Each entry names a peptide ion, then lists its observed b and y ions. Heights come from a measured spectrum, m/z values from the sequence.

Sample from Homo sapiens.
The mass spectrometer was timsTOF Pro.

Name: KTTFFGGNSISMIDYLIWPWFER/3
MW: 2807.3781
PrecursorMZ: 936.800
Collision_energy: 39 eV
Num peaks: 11
460.724 65 y6++
637.309 34 y4
734.362 100 y5
769.396 66 y11++
831.895 27 b15++
920.441 28 y6
1033.525 72 y7
1146.609 27 y8
1271.609 26 b12
1309.673 57 y9
1499.720 28 b14

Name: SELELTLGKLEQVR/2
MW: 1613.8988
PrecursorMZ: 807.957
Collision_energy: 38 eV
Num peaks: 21
217.082 52 b2
274.187 36 y2
330.166 36 b3
402.246 99 y3
459.209 94 b4
531.289 42 y4
572.293 61 b5
644.373 61 y5
673.340 34 b6
772.468 100 y6
786.424 84 b7
829.489 89 y7
843.446 42 b8
942.573 35 y8
971.541 80 b9
1043.621 41 y9
1084.625 22 b10
1156.705 39 y10
1285.747 68 y11
1341.726 25 b12
1440.794 51 b13

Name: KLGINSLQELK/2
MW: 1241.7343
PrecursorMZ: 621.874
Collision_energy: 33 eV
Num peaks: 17
260.197 100 y2
299.208 52 b3
389.239 57 y3
412.292 43 b4
517.298 70 y4
526.335 57 b5
613.367 50 b6
630.382 76 y5
717.414 91 y6
726.451 64 b7
831.457 94 y7
854.509 45 b8
944.541 57 y8
983.552 31 b9
1001.563 91 y9
1096.636 52 b10
1114.647 27 y10

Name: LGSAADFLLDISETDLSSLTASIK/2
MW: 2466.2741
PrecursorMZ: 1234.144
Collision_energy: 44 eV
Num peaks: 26
347.229 18 y3
400.219 31 b5
418.266 54 y4
515.246 39 b6
519.314 82 y5
632.398 66 y6
662.314 100 b7
719.430 41 y7
775.398 45 b8
806.462 42 y8
888.483 65 b9
919.546 16 y9
1003.509 49 b10
1034.573 35 y10
1116.594 98 b11
1135.620 51 y11
1203.626 15 b12
1264.663 35 y12
1332.668 35 b13
1351.695 66 y13
1433.716 38 b14
1464.779 41 y14
1548.743 7 b15
1579.806 29 y15
1661.827 7 b16
1692.890 18 y16

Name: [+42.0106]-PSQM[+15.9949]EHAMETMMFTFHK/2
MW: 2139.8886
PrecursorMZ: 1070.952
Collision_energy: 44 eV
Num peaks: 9
431.240 34 y3
532.288 49 y4
679.356 69 y5
810.397 32 y6
1042.485 29 y8
1302.568 53 y10
1331.506 33 b11
1373.605 100 y11
1510.664 16 y12

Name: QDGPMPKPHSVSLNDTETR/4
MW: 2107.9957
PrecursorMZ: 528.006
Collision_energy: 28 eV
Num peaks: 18
244.093 51 b2
276.167 100 y2
405.209 62 y3
426.208 39 b8++
506.257 61 y4
529.208 27 b5
621.284 13 y5
626.260 55 b6
631.303 97 b12++
735.327 35 y6
742.379 55 y13++
744.867 26 b14++
848.411 58 y7
856.425 60 y15++
935.443 61 y8
1034.511 53 y9
1258.602 25 y11
1355.655 81 y12

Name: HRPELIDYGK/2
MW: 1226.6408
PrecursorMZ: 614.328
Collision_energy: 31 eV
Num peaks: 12
294.167 23 b2
367.198 50 y3
482.225 40 y4
520.263 15 b4
595.309 24 y5
633.347 32 b5
746.431 43 b6
861.458 100 b7
934.488 83 y8
1024.521 15 b8
1081.542 30 b9
1090.589 12 y9

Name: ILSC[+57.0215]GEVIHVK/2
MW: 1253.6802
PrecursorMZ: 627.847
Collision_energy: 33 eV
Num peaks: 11
246.181 29 y2
314.207 77 b3
383.240 87 y3
496.324 78 y4
595.393 47 y5
724.435 41 y6
759.371 37 b7
781.457 58 y7
941.487 55 y8
1028.519 100 y9
1141.603 12 y10

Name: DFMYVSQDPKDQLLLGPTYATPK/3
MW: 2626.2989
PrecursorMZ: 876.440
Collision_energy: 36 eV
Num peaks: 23
263.103 48 b2
394.143 33 b3
416.250 35 y4
474.263 100 y9++
557.206 28 b4
579.314 12 y5
656.275 76 b5
727.816 86 b12++
743.307 45 b6
777.414 39 y7
784.359 53 b13++
834.436 33 y8
840.901 26 b14++
878.978 27 y16++
897.443 45 b15++
947.520 42 y9
986.523 55 y18++
1036.057 98 y19++
1060.604 19 y10
1117.589 96 y20++
1416.773 25 y13
1454.626 12 b12
1680.794 42 b14

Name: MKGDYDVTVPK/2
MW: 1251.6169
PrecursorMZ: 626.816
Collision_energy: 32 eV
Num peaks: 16
244.166 31 y2
260.143 47 b2
343.234 28 y3
432.191 50 b4
444.282 46 y4
543.350 13 y5
595.254 72 b5
658.377 12 y6
710.281 13 b6
809.350 54 b7
821.440 26 y7
910.398 73 b8
936.467 62 y8
993.489 51 y9
1009.466 100 b9
1121.584 24 y10